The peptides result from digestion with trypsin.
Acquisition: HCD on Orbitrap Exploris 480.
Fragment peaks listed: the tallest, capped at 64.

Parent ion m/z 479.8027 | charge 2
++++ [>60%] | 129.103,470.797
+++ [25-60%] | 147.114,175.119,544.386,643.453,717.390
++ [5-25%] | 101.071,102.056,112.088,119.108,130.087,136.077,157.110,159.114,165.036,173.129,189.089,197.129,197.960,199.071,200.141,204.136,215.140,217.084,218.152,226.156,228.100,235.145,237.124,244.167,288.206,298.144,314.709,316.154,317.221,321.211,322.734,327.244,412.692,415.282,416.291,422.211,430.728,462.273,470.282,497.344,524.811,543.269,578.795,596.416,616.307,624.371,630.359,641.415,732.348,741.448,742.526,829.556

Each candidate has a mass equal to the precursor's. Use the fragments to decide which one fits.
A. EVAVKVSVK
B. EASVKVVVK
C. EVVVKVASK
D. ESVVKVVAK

Answer: D
Matching b and y ions: 3 for A, 3 for B, 3 for C and 12 for D.

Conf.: almost certain, 99%
Peak identities:
470.797 prec-18^2
129.103 y1-18
643.453 y6
147.114 y1
544.386 y5
218.152 y2
102.056 a1
415.282 y8^2
624.371 b6-18
742.526 y7
130.087 y1-17
317.221 y3
416.291 y4
199.071 b2-18
298.144 b3-18
189.089 a2
829.556 y8
217.084 b2
316.154 b3
327.244 int(VVK)
200.141 y2-18
741.448 b7